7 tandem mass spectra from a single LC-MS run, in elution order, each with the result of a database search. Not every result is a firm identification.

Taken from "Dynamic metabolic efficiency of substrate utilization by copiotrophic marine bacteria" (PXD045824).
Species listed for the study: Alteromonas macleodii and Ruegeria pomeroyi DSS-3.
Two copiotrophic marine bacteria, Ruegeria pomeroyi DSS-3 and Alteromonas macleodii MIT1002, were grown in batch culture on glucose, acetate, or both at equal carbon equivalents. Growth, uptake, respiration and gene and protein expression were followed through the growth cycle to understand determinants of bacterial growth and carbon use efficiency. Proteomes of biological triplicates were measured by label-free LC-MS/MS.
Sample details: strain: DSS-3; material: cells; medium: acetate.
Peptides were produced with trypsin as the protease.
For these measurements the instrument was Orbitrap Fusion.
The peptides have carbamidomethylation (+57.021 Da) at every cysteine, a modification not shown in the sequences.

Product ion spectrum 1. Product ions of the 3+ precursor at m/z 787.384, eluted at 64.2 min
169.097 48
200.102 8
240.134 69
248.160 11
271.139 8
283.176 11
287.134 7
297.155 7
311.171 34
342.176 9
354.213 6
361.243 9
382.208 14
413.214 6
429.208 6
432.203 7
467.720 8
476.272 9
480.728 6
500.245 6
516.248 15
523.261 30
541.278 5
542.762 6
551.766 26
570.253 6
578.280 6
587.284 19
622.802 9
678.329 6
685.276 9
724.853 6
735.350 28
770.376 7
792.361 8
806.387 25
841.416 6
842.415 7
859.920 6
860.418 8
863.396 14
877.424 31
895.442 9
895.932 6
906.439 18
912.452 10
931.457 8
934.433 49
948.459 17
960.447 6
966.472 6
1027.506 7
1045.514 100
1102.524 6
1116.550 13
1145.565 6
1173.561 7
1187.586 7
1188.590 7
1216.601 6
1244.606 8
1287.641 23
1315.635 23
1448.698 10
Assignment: not identified

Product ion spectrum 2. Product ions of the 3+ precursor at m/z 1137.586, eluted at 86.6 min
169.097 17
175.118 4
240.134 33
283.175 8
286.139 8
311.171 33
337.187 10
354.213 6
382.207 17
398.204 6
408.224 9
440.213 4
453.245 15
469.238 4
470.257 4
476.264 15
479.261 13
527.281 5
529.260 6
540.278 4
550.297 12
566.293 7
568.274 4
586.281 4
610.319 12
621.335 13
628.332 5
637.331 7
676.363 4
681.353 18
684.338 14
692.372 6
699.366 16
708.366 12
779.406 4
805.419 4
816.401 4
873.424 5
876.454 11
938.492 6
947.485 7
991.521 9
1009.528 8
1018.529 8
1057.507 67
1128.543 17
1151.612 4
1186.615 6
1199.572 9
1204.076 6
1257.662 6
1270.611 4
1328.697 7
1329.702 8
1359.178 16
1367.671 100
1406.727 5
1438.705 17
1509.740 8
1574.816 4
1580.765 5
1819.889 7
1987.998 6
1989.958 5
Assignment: ADVIGATAPAAAPASAAPAP[+15.9949]AAAAAPAAAPSGPGADMVAR isolated at M+1
Match probability: 0.60
Other contenders: ADVIGATAPAAAPASAAP[+15.9949]APAAAAAPAAAPSGPGADMVAR isolated at M+1 (prob. 0.20); ADVIGATAPAAAP[+15.9949]ASAAPAPAAAAAPAAAPSGPGADMVAR isolated at M+1 (prob. 0.05)
Labelled peaks (best match): 169.097 is int AP; 175.118 is y1; 240.134 is int APA; 286.139 is b3; 311.171 is int APAA; 398.204 is int PASAA; 408.224 is int PAAAP; 469.238 is int P[+15.9949]AAAAA; 476.264 is y4; 479.261 is int PAAAPA; 527.281 is b6; 529.260 is y11²⁺; 610.319 is b7-H2O; 628.332 is b7; 681.353 is b8-H2O; 684.338 is y15²⁺; 699.366 is b8; 816.401 is y8; 873.424 is y9; 938.492 is b11; 991.521 is b12-H2O; 1009.528 is b12; 1057.507 is y11; 1128.543 is y12; 1199.572 is y13; 1270.611 is y14; 1367.671 is y15; 1406.727 is b17; 1438.705 is y16; 1509.740 is y17; 1574.816 is b19

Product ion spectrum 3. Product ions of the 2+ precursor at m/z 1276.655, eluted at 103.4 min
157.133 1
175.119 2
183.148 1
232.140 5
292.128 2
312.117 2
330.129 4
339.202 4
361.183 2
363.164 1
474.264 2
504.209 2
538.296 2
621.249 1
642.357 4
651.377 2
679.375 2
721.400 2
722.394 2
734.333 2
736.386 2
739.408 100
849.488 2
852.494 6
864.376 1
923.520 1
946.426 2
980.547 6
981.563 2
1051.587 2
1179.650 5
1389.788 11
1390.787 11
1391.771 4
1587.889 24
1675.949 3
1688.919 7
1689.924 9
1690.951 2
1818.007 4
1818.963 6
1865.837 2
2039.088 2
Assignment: AIEEAGYETPTPIQAGAIPPALEGR isolated at M+1
Match probability: 0.99
Labelled peaks: 157.133 is a2; 175.119 is y1; 232.140 is y2; 292.128 is int AGY; 312.117 is int EEA-H2O; 330.129 is int EEA; 339.202 is int PIQ; 361.183 is y3; 474.264 is y4; 538.296 is int PIQAGA; 642.357 is y6; 721.400 is y7-H2O; 722.394 is y7-NH3; 734.333 is b7; 739.408 is y7; 852.494 is y8; 923.520 is y9; 946.426 is b9-H2O; 980.547 is y10; 1051.587 is y11; 1179.650 is y12; 1389.788 is y14; 1390.787 is y14 13C; 1587.889 is y16; 1688.919 is y17; 1689.924 is y17 13C

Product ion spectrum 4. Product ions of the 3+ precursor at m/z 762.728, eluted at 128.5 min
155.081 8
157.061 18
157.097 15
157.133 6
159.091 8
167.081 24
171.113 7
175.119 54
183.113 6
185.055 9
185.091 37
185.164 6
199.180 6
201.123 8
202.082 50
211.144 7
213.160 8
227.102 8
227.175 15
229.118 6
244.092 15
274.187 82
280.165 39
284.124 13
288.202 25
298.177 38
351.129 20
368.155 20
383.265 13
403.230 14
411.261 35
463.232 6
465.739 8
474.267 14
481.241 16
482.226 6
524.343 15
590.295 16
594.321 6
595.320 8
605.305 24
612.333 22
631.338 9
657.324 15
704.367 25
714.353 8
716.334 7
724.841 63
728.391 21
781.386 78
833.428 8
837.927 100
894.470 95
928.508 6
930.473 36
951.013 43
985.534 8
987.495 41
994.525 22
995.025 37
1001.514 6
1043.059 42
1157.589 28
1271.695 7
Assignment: SNPSLLILPGDGIGPEVMAEVR with a sodium ion in place of a proton (+21.982 Da) (unlocalised)
Match probability: 0.90
Labelled peaks: 155.081 is int PG; 157.097 is int PS-CO; 167.081 is int PS-H2O; 171.113 is int GI; 175.119 is y1; 183.113 is int SL-H2O; 185.055 is b2-NH3; 185.091 is int PS; 199.180 is int LL-CO; 201.123 is int SL; 202.082 is b2; 211.144 is int LP; 227.102 is int PE; 227.175 is int LL; 229.118 is int EV; 274.187 is y2; 280.165 is int PSL-H2O; 284.124 is int GPE; 298.177 is int PSL; 368.155 is b4-H2O; 403.230 is y3; 411.261 is int PSLL; 465.739 is y8²⁺; 474.267 is y4; 481.241 is b5-H2O; 482.226 is b5-NH3; 524.343 is int PSLLI; 594.321 is b6-H2O; 605.305 is y5; 612.333 is b6; 704.367 is y6; 716.334 is y14-NH3²⁺; 724.841 is y14²⁺; 781.386 is y15²⁺; 833.428 is y7; 837.927 is y16²⁺; 894.470 is y17²⁺; 930.473 is y8; 951.013 is y18²⁺; 985.534 is y19-H2O²⁺; 987.495 is y9; 994.525 is y19²⁺; 995.025 is y19²⁺ 13C; 1043.059 is y20²⁺; 1157.589 is y11

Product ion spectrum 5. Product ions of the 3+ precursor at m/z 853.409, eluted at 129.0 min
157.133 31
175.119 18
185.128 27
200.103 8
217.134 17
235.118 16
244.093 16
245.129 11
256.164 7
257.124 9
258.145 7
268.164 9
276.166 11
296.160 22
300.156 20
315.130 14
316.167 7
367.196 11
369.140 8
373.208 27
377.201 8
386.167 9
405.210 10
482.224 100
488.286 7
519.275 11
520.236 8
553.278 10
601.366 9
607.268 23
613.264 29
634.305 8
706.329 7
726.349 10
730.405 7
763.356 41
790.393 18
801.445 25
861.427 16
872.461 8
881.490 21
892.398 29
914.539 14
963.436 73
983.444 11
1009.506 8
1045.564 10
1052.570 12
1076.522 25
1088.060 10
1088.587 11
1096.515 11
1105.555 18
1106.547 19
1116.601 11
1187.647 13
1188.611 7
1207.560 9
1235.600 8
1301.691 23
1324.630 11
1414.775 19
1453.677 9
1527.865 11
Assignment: ALAQDADLYLLDEPFAGVDAATEK with a sodium ion in place of a proton (+21.982 Da) (unlocalised)
Match probability: 0.90
Labelled peaks: 157.133 is a2; 185.128 is b2; 256.164 is b3; 258.145 is y2-H2O; 300.156 is int ADL; 316.167 is int PFA; 367.196 is y7²⁺; 377.201 is y3; 519.275 is y5; 553.278 is y11²⁺; 634.305 is y6; 790.393 is y8; 861.427 is y9; 983.444 is b9; 1096.515 is b10; 1105.555 is y11; 1235.600 is y23-NH3²⁺; 1324.630 is b12; 1453.677 is b13

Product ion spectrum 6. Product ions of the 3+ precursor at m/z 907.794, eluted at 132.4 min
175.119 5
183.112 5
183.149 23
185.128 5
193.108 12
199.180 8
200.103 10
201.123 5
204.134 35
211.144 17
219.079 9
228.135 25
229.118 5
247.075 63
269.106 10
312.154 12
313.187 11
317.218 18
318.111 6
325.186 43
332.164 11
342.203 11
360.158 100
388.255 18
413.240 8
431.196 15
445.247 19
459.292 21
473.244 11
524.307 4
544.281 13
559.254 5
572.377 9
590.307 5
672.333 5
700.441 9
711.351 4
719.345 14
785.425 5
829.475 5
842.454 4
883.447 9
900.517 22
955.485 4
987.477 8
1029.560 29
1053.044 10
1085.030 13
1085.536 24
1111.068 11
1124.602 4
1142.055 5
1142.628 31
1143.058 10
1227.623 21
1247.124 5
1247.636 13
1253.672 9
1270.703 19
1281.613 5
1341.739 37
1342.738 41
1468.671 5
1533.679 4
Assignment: INPLNPVDLVIDHSVM[+15.9949]IDEFGNPR isolated at M+1
Match probability: 0.80
Labelled peaks: 175.119 is y1; 228.135 is b2; 325.186 is b3; 590.307 is y5; 719.345 is y6; 1085.030 is y19²⁺; 1085.536 is y19²⁺ 13C; 1142.055 is y20²⁺; 1247.124 is y22²⁺; 1468.671 is y13-CH4SO

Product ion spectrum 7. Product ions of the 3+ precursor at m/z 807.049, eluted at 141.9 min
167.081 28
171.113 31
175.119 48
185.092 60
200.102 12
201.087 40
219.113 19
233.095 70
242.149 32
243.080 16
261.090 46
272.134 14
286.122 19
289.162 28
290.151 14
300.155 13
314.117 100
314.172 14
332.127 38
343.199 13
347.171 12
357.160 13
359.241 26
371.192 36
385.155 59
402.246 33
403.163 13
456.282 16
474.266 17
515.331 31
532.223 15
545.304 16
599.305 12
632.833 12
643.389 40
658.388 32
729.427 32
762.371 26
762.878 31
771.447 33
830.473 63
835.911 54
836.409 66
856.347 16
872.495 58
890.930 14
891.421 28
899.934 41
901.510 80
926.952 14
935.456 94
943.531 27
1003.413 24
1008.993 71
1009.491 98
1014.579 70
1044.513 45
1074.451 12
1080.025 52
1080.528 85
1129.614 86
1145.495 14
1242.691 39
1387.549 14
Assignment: EMAAFAQFGSDLDAATQQLLNR plus a sodium ion in place of a proton (+21.982 Da), site not determined
Match probability: 0.90
Labelled peaks: 175.119 is y1; 200.102 is int AQ; 219.113 is int AF; 233.095 is a2; 242.149 is int QL; 243.080 is b2-H2O; 261.090 is b2; 272.134 is y2-NH3; 289.162 is y2; 290.151 is int AAF; 300.155 is int LDA; 314.117 is b3-H2O; 332.127 is b3; 347.171 is int FAQ; 371.192 is int LDAA; 385.155 is b4-H2O; 402.246 is y3; 403.163 is b4; 515.331 is y4; 532.223 is b5-H2O; 643.389 is y5; 762.371 is y14²⁺; 762.878 is y14²⁺ 13C; 771.447 is y6; 835.911 is y15²⁺; 836.409 is y15²⁺ 13C; 872.495 is y7; 890.930 is y16-H2O²⁺; 891.421 is y16-NH3²⁺; 899.934 is y16²⁺; 926.952 is y17-NH3²⁺; 935.456 is y17²⁺; 943.531 is y8; 1008.993 is y18²⁺; 1009.491 is y18²⁺ 13C; 1014.579 is y9; 1044.513 is y19²⁺; 1080.025 is y20²⁺; 1080.528 is y20²⁺ 13C; 1242.691 is y11; 1387.549 is b13-H2O